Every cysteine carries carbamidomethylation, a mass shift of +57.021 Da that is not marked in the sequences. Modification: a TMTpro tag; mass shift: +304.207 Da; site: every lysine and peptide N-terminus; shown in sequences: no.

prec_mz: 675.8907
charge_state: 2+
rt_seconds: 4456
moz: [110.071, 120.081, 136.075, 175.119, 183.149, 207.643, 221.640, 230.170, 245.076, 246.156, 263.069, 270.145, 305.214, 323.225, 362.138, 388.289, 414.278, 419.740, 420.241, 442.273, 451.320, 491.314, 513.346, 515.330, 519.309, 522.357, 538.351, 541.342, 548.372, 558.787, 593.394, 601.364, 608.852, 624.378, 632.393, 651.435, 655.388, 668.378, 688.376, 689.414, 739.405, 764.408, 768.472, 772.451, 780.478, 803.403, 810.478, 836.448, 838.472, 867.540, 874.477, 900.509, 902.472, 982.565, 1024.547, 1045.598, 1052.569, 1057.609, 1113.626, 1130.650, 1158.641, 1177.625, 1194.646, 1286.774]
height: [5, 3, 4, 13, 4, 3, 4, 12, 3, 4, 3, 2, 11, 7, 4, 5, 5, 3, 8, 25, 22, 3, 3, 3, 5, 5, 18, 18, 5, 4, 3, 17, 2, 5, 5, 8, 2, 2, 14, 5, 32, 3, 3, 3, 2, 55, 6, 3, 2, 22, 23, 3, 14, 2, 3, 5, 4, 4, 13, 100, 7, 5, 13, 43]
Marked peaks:
175.119: y1 +R
515.330: y4 +QVL
420.241: b1 +D
519.309: b2 +V
632.393: b3 +L
689.414: b4 +G
836.448: b5 +M[+15.9949]
655.388: y6-64
768.472: y7-64
867.540: y8-64
772.451: b5-64
900.509: b6-64
1158.641: b8-18
491.314: a2
305.214: whole tag
Shortlist:
1. DVLGM[+15.9949]QVLR [90%]
PTMs: oxidation on M5; Monoisotopic mass: 1349.7662 Da; Precursor mass error: +0.5 ppm; Explained intensity: 15%; Residues whose order the peaks leave open: Q6-L8

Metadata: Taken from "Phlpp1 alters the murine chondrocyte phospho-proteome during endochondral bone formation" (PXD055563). The sample was sourced from Mus musculus. Experimental condition: material: chondrocytes; extract: total protein (unenriched); fraction: 04. Digestion was done with trypsin. Source instrument: Orbitrap Fusion Lumos.